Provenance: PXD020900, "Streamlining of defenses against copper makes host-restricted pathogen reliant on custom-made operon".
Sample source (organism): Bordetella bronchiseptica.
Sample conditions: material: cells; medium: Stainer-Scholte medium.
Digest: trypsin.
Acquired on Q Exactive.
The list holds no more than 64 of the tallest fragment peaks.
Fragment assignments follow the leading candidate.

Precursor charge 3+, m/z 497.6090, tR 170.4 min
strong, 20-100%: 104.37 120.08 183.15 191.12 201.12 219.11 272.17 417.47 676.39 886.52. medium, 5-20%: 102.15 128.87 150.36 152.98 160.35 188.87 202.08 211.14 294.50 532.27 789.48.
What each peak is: imm. F at 120.08 | PL-CO internal at 183.15 | a2 at 191.12 | LS internal at 201.12 | PL internal at 211.14 | b2 at 219.11 | y2 at 272.17 | y6 at 676.39 | y7 at 789.48 | y8 at 886.52
Interpretation: AFDLSAPLGPIHPR (highly likely)
Elemental formula: C69H107N19O18 | Calculated monoisotopic mass: 1489.8041 Da | Bond coverage: 5 of 13 | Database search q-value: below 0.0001 | Observed mass: 1489.805 Da | Order not fixed by the main ion series: A1-F2, D3-A6, G9-H12, P13-R14